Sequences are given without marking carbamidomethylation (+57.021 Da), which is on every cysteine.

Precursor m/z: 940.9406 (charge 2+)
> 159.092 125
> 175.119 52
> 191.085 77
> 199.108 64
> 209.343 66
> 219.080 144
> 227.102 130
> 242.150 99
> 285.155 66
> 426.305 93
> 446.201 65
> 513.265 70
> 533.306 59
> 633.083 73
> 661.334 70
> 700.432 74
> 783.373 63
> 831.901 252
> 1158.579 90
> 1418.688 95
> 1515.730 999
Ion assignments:
175.119 y1 +R
700.432 y6
1158.579 y10
1418.688 y12 +EM
1515.730 y13 +P
831.901 y14(2+) +F
219.080 b2 +SM
191.085 a2
199.108 PE-CO internal
227.102 PE internal
Peptide candidates: {"SMFPEMDDEVIEAVLR": 0.90}
Mods: none
Precursor mass error: -1.6 ppm
Intensity explained: 70%
From protein: CUE domain-containing protein (NEMVEDRAFT_v1g229377, A7S4P0)
Protein positions: 41-56
Protein's organism: Nematostella vectensis

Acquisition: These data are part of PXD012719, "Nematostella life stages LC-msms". The sample comes from Nematostella vectensis. The sample was digested using trypsin. Source instrument: Q Exactive. The software merged each recognised isotope cluster into one peak at charge 1.